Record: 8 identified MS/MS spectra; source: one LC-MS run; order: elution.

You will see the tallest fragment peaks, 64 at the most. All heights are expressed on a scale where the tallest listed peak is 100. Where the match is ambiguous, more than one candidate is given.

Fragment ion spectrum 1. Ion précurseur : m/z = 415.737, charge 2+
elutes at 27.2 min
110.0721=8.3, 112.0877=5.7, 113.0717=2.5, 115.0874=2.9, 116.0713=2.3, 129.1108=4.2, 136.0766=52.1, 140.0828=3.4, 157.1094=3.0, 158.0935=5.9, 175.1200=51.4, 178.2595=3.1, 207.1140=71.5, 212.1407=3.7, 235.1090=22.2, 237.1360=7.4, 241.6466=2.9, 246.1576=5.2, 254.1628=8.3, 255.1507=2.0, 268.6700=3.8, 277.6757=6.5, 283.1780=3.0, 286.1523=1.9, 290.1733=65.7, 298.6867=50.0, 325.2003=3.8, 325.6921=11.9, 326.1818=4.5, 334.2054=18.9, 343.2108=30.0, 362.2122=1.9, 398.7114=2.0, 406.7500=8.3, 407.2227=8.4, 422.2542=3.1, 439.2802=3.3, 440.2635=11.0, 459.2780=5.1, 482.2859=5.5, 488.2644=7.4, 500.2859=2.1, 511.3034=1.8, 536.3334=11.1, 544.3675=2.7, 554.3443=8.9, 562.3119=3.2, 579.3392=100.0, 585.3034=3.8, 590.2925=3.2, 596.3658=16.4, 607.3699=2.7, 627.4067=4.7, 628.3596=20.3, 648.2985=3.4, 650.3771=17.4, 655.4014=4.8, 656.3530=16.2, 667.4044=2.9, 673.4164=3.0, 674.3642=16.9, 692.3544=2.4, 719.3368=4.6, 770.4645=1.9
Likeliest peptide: YAPRPAR [confident]
Modified residues: none
Peaks accounted for: imm. R-NH3 = 112.0877 | imm. Y = 136.0766 | y1-H2O = 157.1094 | y1-NH3 = 158.0935 | y1 = 175.1200 | a2 = 207.1140 | b2 = 235.1090 | y4-NH3(2+) = 241.6466 | y2 = 246.1576 | int. PR = 254.1628 | y5-NH3(2+) = 290.1733 | y5(2+) = 298.6867 | y3-H2O = 325.2003 | y6-NH3(2+) = 325.6921 | y3-NH3 = 326.1818 | y6(2+) = 334.2054 | y3 = 343.2108 | precursor-NH3(2+) = 407.2227 | int. APRP = 422.2542 | y4-NH3 = 482.2859 | b4 = 488.2644 | y5-NH3 = 579.3392 | y5 = 596.3658 | a6 = 628.3596 | y6-NH3 = 650.3771 | b6 = 656.3530 | y6 = 667.4044

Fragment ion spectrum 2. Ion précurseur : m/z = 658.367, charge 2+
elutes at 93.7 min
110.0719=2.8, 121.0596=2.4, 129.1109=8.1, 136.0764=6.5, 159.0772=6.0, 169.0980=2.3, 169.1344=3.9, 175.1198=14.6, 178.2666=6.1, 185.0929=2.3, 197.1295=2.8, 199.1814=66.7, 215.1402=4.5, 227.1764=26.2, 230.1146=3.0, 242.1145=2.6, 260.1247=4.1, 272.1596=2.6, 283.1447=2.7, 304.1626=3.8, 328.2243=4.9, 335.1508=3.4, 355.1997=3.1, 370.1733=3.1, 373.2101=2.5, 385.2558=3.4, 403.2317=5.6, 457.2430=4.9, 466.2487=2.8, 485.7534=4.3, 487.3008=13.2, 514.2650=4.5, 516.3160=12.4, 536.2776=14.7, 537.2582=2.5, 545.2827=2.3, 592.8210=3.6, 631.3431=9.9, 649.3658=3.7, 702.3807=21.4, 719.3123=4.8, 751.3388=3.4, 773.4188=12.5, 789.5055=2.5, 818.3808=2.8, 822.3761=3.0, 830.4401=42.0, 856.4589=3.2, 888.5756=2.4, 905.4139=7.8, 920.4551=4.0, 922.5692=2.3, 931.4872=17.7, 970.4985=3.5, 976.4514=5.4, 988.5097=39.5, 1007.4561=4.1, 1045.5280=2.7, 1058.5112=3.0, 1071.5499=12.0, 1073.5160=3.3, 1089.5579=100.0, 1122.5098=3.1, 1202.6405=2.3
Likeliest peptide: LITGTGAADIVER [confident]
Modified residues: none
Peaks accounted for: int. TG = 159.0772 | y1 = 175.1198 | int. IT-H2O = 197.1295 | a2 = 199.1814 | int. IT = 215.1402 | b2 = 227.1764 | int. TGA = 230.1146 | int. TGT-H2O = 242.1145 | int. TGT = 260.1247 | int. ITG = 272.1596 | y2 = 304.1626 | b3 = 328.2243 | int. ITGT = 373.2101 | y3 = 403.2317 | y9-H2O(2+) = 457.2430 | y9(2+) = 466.2487 | y10-H2O(2+) = 485.7534 | y4 = 516.3160 | y11-H2O(2+) = 536.2776 | y11(2+) = 545.2827 | y12-H2O(2+) = 592.8210 | y5 = 631.3431 | precursor-H2O(2+) = 649.3658 | y6 = 702.3807 | y7 = 773.4188 | y8 = 830.4401 | y9 = 931.4872 | y10-H2O = 970.4985 | y10 = 988.5097 | y11-H2O = 1071.5499 | y11 = 1089.5579 | y12 = 1202.6405

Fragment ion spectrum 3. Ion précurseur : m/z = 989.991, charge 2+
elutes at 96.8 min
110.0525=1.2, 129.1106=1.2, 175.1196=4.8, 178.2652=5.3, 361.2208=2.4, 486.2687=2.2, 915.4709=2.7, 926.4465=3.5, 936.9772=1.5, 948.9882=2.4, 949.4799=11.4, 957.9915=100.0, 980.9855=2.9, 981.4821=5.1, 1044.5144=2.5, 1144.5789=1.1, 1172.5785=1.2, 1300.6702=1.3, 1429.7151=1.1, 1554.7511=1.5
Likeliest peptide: RISEMGGLAEQM[Oxidation]VAESVR [probable]
Modified residues: oxidation on M12
Peaks accounted for: y1 = 175.1196 | y3 = 361.2208 | b4 = 486.2687 | b9 = 915.4709 | precursor-CH4SO(2+) = 957.9915 | precursor-H2O(2+) = 980.9855 | precursor-NH3(2+) = 981.4821 | b10 = 1044.5144 | a11 = 1144.5789 | b11 = 1172.5785 | y14-CH4SO = 1429.7151

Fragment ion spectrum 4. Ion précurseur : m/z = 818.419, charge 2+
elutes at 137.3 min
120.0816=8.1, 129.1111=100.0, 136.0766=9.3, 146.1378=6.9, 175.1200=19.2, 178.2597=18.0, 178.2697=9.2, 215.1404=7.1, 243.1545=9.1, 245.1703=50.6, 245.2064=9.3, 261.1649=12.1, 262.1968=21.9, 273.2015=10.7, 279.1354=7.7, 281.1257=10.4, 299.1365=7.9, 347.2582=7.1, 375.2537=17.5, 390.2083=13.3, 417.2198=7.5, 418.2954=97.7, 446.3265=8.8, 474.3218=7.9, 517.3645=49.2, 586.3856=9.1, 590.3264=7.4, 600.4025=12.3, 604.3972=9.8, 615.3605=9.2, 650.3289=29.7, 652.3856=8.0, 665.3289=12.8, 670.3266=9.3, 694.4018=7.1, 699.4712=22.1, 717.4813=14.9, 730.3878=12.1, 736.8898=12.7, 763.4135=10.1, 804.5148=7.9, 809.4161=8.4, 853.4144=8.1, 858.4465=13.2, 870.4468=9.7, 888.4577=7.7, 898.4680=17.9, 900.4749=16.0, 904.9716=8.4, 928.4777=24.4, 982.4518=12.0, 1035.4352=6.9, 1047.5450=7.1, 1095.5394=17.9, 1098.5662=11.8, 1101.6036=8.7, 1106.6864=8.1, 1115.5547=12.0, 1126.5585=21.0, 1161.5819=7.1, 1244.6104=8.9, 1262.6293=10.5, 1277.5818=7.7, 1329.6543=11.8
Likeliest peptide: YPLTNFHLPFGSSR [probable]
Modified residues: none
Peaks accounted for: imm. F = 120.0816 | imm. Y = 136.0766 | y1 = 175.1200 | y6 = 650.3289 | y13(2+) = 736.8898 | y7 = 763.4135 | precursor-H2O(2+) = 809.4161 | y8 = 900.4749 | y9 = 1047.5450 | y10 = 1161.5819 | y11 = 1262.6293

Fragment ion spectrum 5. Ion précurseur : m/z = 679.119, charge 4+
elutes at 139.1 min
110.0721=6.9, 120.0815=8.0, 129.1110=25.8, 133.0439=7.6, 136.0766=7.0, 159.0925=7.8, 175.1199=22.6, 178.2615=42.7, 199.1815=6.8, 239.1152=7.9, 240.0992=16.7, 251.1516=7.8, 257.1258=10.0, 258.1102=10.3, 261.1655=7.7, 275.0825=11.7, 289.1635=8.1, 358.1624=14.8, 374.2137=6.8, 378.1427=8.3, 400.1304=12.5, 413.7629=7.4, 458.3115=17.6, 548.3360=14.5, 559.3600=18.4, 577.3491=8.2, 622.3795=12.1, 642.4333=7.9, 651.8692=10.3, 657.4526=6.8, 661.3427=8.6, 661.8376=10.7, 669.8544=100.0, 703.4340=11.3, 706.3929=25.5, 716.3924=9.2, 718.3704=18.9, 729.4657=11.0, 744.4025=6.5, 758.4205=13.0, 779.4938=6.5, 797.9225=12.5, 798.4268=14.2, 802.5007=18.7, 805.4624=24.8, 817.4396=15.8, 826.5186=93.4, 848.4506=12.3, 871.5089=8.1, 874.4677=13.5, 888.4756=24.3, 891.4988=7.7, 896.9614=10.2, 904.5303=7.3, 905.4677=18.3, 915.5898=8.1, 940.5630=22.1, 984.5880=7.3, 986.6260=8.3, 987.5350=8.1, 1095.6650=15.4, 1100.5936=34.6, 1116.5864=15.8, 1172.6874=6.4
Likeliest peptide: HLVNLEVVNTYEGTHDIHALIIGR [confident]
Modified residues: none
Peaks accounted for: imm. H = 110.0721 | imm. Y = 136.0766 | y1 = 175.1199 | b2 = 251.1516 | y4 = 458.3115 | b5 = 577.3491 | y6 = 642.4333 | y12(2+) = 651.8692 | b6 = 706.3929 | y13(2+) = 716.3924 | y7 = 779.4938 | y14(2+) = 797.9225 | y14(2+) iso1 = 798.4268 | b7 = 805.4624 | y15(2+) = 848.4506 | y16-NH3(2+) = 896.9614 | b8 = 904.5303 | y16(2+) = 905.4677

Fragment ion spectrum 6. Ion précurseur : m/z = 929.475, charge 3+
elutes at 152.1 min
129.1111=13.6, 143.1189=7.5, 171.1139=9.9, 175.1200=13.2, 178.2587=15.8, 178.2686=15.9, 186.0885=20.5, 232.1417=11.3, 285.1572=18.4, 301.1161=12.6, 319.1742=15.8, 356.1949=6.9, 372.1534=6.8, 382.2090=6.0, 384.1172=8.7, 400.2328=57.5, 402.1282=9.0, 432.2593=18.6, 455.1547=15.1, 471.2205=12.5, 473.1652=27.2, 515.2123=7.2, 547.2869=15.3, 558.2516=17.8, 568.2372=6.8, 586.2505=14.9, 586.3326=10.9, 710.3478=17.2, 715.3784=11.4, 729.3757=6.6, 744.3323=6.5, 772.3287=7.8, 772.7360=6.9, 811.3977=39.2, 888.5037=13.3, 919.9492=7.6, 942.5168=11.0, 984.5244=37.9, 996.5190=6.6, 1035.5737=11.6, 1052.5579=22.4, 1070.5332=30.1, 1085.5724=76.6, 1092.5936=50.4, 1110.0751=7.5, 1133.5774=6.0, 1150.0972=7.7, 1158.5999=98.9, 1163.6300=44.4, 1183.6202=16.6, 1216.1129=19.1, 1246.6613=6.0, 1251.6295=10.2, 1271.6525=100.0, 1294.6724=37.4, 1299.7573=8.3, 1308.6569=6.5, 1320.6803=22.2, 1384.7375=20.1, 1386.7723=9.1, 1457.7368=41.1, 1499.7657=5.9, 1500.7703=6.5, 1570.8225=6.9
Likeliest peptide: VANADPDGYTVLLHHIGMATSATLYR [confident]
Modified residues: none
Peaks accounted for: a2 = 143.1189 | b2 = 171.1139 | y1 = 175.1200 | b3 = 285.1572 | int. NAD = 301.1161 | b4 = 356.1949 | int. ANAD = 372.1534 | b5 = 471.2205 | y13(2+) = 729.3757 | y17(2+) = 942.5168 | y19(2+) = 1052.5579 | y10 = 1070.5332 | y20(2+) = 1110.0751 | y21-NH3(2+) = 1150.0972 | y21(2+) = 1158.5999 | y11 = 1183.6202 | y22(2+) = 1216.1129 | y23(2+) = 1251.6295 | y24(2+) = 1308.6569 | y12 = 1320.6803 | y13 = 1457.7368 | y14 = 1570.8225

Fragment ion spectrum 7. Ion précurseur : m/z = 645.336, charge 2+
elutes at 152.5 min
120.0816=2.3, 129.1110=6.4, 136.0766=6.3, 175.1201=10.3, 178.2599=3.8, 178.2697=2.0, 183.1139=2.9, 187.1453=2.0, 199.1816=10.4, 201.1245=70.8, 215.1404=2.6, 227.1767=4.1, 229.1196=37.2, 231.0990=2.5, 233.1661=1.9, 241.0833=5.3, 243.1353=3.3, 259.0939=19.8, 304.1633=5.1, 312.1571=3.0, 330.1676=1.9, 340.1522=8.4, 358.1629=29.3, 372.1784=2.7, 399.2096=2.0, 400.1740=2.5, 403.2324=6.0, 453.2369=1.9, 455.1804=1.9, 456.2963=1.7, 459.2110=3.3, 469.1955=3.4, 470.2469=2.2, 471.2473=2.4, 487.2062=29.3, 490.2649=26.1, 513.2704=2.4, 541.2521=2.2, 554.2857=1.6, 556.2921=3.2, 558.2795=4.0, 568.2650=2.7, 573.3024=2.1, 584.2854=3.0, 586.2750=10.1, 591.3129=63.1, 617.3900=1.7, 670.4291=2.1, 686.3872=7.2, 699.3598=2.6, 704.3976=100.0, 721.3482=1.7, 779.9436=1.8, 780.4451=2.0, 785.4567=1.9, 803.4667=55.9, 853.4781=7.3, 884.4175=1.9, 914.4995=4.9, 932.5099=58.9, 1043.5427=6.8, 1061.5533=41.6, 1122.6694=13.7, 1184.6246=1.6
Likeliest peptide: DLEEVLTSVER [confident]
Modified residues: none
Peaks accounted for: y1 = 175.1201 | int. LT-CO = 187.1453 | a2 = 201.1245 | int. LT = 215.1404 | b2 = 229.1196 | int. EE-CO = 231.0990 | int. EE-H2O = 241.0833 | int. LE = 243.1353 | int. EE = 259.0939 | y2 = 304.1633 | a3 = 330.1676 | b3-H2O = 340.1522 | b3 = 358.1629 | int. LEE = 372.1784 | y3 = 403.2324 | a4 = 459.2110 | b4-H2O = 469.1955 | int. LEEV = 471.2473 | b4 = 487.2062 | y4 = 490.2649 | a5 = 558.2795 | b5-H2O = 568.2650 | y5-H2O = 573.3024 | b5 = 586.2750 | y5 = 591.3129 | y6-H2O = 686.3872 | b6 = 699.3598 | y6 = 704.3976 | y7-H2O = 785.4567 | y7 = 803.4667 | y8-H2O = 914.4995 | y8 = 932.5099 | y9-H2O = 1043.5427 | y9 = 1061.5533

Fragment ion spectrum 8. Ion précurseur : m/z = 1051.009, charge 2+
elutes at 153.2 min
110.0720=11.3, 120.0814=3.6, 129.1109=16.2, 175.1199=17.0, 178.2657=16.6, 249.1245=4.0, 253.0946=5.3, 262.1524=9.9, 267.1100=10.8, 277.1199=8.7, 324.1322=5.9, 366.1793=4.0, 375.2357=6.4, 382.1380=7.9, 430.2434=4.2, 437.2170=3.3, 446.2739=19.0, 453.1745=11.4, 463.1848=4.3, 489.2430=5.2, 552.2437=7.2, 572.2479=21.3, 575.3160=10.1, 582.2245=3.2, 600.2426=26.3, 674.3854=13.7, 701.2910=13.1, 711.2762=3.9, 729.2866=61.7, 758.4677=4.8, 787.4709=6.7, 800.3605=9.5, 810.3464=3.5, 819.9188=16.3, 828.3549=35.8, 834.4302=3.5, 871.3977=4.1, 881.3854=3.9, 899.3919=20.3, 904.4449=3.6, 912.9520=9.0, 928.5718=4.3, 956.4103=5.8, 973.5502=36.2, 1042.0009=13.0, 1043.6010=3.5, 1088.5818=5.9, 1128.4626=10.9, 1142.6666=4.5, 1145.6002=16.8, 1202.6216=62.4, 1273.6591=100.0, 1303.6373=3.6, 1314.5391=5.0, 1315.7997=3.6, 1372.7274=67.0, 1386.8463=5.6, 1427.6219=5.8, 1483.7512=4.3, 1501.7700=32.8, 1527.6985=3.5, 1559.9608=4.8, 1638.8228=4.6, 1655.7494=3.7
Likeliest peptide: FEADHEVAGGDWIVEAISR [confident]
Modified residues: none
Peaks accounted for: imm. H = 110.0720 | imm. F = 120.0814 | y1 = 175.1199 | a2 = 249.1245 | int. DH = 253.0946 | y2 = 262.1524 | int. HE = 267.1100 | b2 = 277.1199 | int. ADH = 324.1322 | int. HEV = 366.1793 | y3 = 375.2357 | int. DHE = 382.1380 | int. HEVA = 437.2170 | y4 = 446.2739 | int. EADH = 453.1745 | b4 = 463.1848 | a5 = 572.2479 | y5 = 575.3160 | b5 = 600.2426 | y6 = 674.3854 | a6 = 701.2910 | b6-H2O = 711.2762 | b6 = 729.2866 | y7 = 787.4709 | a7 = 800.3605 | b7-H2O = 810.3464 | y15(2+) = 819.9188 | b7 = 828.3549 | a8 = 871.3977 | b8-H2O = 881.3854 | b8 = 899.3919 | y17-NH3(2+) = 904.4449 | y17(2+) = 912.9520 | b9 = 956.4103 | y8 = 973.5502 | precursor-H2O(2+) = 1042.0009 | y9 = 1088.5818 | b11 = 1128.4626 | y10 = 1145.6002 | y11 = 1202.6216 | y12 = 1273.6591 | b12 = 1314.5391 | y13 = 1372.7274 | b13 = 1427.6219 | y14-H2O = 1483.7512 | y14 = 1501.7700 | y15 = 1638.8228 | b15 = 1655.7494

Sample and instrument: Sample from Rhizobium etli CFN 42. The sample: strain: CFN42; material: bacteroids from root nodules; setting: symbiosis with Phaseolus vulgaris; time: 18 days post-inoculation. The peptides come from proteins digested with trypsin. MS instrument: LTQ | fragmentation: HCD.